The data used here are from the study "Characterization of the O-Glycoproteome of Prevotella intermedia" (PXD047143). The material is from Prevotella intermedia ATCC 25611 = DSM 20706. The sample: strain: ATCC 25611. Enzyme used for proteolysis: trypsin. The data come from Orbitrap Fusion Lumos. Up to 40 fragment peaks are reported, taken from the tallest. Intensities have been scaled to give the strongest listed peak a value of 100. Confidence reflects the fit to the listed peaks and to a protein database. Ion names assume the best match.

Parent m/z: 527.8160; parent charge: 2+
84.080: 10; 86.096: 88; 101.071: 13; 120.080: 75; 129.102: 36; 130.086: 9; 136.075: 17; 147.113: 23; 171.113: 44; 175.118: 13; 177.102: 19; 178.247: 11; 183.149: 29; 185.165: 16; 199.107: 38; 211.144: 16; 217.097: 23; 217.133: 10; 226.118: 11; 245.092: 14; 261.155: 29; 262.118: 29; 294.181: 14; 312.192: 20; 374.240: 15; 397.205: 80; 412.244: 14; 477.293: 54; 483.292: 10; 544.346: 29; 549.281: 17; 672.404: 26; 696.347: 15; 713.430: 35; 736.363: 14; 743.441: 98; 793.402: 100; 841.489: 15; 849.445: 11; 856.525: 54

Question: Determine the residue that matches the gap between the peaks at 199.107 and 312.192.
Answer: It works out to 113.085, which fits leucine or isoleucine (L/I) (residue mass 113.084).

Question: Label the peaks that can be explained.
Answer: y1 (147.11), y2 (261.16), y3 (374.24), y5 (544.35), y6 (672.40), y7 (743.44), y8 (856.53), y9++ (477.29), b2 (199.11), b3 (312.19), y1-H2O (129.10), y1-NH3 (130.09), b3-H2O (294.18), a2 (171.11), PI-CO internal (183.15), PI internal (211.14), imm. K-NH3 (84.08), imm. L/I (86.10), imm. Q (101.07)

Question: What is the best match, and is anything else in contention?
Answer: TPIAQGLLNK [99%]

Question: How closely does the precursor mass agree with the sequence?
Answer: That is an error of -0.8 ppm, since the calculated m/z is 527.8164.